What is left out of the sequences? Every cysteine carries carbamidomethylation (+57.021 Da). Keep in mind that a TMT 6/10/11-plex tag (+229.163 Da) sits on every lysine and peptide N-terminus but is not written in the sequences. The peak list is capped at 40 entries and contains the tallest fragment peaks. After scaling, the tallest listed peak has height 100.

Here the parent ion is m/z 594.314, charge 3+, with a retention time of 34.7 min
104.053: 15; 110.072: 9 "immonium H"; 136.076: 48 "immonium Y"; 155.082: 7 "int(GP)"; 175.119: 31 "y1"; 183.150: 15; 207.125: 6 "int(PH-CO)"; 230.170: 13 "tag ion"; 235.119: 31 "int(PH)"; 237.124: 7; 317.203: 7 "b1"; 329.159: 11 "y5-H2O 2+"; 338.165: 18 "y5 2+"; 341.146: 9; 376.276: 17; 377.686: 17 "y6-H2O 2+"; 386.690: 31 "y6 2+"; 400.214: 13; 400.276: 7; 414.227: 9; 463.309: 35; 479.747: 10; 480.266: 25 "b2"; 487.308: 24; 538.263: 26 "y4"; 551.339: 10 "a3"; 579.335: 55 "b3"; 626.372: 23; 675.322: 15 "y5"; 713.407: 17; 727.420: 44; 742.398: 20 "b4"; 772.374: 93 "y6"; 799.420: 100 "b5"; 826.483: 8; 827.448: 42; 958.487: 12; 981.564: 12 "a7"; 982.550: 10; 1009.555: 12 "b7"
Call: SYVYGPIPHTFDR (prob. 0.99)
Modifications: only the fixed ones | Elemental formula: C81[13C]4H122N19[15N]O22 | Share of listed intensity explained: 65% | Source protein: Cytochrome c oxidase subunit 4 isoform 1, mitochondrial (Cox4i1, P19783) | Order not fixed by the main ion series: P6-I7, T10-D12

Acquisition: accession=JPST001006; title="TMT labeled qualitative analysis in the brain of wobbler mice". Species sampled: Mus musculus. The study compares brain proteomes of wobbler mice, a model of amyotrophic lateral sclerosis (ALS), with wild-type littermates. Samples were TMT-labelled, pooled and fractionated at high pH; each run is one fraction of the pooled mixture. The digesting enzyme was trypsin. Measurements were performed with Q Exactive as the instrument.